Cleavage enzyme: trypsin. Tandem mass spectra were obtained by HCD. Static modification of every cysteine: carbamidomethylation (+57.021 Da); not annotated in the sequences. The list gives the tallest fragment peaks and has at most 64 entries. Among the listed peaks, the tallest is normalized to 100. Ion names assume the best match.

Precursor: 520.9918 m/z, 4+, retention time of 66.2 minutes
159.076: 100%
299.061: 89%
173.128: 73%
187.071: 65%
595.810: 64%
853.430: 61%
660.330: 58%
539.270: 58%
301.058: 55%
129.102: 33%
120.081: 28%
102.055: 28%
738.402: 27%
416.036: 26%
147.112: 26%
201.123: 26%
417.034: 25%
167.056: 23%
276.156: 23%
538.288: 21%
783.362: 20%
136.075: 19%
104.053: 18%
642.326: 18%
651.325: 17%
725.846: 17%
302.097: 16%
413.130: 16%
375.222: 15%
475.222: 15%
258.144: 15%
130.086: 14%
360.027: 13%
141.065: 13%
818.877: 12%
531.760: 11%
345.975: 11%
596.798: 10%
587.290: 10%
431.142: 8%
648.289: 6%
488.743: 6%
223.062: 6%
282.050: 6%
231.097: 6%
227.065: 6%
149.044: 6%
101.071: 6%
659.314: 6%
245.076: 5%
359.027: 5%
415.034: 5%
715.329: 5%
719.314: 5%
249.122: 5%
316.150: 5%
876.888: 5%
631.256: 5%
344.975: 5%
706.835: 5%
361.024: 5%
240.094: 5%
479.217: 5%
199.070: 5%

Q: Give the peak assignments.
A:
| m/z | ion |
|---|---|
| 147.112 | y1 |
| 488.743 | y8^2 |
| 539.270 | y9^2 |
| 595.810 | y10^2 |
| 660.330 | y11^2 |
| 725.846 | y12^2 |
| 783.362 | y13^2 |
| 818.877 | y14^2 |
| 201.123 | b2 |
| 631.256 | b6 |
| 129.102 | y1-H2O |
| 130.086 | y1-NH3 |
| 715.329 | y6-H2O |
| 587.290 | y10-NH3^2 |
| 651.325 | y11-H2O^2 |
| 173.128 | a2 |
| 302.097 | int DAD |
| 431.142 | int EDAD |
| 475.222 | int MELT |
| 102.055 | imm. E |
| 104.053 | imm. M |

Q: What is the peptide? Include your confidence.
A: TVEDADMELTSRDEGERK
Conf.: 98%
Alternative assignments: -

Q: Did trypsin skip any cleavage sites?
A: Cleavage was missed after R12 and R17, for a total of 2.

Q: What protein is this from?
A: Anaphase-promoting complex subunit 5 (ANAPC5, Q9UJX4), residues 169 to 186.

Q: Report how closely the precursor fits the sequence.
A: The m/z calculates to 520.9917, so the error is +0.1 ppm.

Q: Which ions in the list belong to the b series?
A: b2 and b6.